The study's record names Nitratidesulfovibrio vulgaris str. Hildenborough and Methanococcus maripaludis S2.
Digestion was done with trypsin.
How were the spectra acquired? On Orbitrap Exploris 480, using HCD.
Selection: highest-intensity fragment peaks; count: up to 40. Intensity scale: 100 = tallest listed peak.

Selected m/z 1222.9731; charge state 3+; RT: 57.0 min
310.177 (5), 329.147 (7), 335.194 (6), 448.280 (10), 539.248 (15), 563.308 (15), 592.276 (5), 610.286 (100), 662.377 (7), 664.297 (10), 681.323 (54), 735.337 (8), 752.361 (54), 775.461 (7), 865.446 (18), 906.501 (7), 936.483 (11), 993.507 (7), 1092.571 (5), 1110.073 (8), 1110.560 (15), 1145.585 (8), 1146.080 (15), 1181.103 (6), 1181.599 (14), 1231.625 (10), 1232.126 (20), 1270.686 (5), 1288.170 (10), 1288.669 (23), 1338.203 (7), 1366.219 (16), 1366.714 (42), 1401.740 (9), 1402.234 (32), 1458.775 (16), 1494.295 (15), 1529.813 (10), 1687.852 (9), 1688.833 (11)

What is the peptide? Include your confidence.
{"(pyro)-QVVDNAAALAGVLTAAGFDLVSGGTDNHLMLVDLTSK": "very high"}

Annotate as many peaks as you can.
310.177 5 b3
329.147 7 VDN internal
335.194 6 y3
448.280 10 y4
539.248 15 b5
563.308 15 y5
592.276 5 b6-H2O
610.286 100 b6
662.377 7 y6
664.297 10 b7-NH3
681.323 54 b7
735.337 8 b8-NH3
752.361 54 b8
775.461 7 y7
865.446 18 b9
906.501 7 y8
936.483 11 b10
993.507 7 b11
1092.571 5 b12
1110.073 8 y21++
1110.560 15 unassigned
1145.585 8 y22++
1146.080 15 y22++ isotope
1181.103 6 y23++
1181.599 14 y23++ isotope
1231.625 10 y24++
1232.126 20 y24++ isotope
1270.686 5 y11
1288.170 10 y25++
1288.669 23 y25++ isotope
1338.203 7 unassigned
1366.219 16 y27++
1366.714 42 y27++ isotope
1401.740 9 y28++
1402.234 32 unassigned
1458.775 16 unassigned
1494.295 15 unassigned
1529.813 10 unassigned
1687.852 9 y16
1688.833 11 unassigned

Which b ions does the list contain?
b3, b5, b6, b7, b8, b9, b10, b11 and b12.

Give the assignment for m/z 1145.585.
Peak m/z 1145.585 -> y22++: the last 22 residues (AGFDLVSGGTDNHLMLVDLTSK), charge 2+.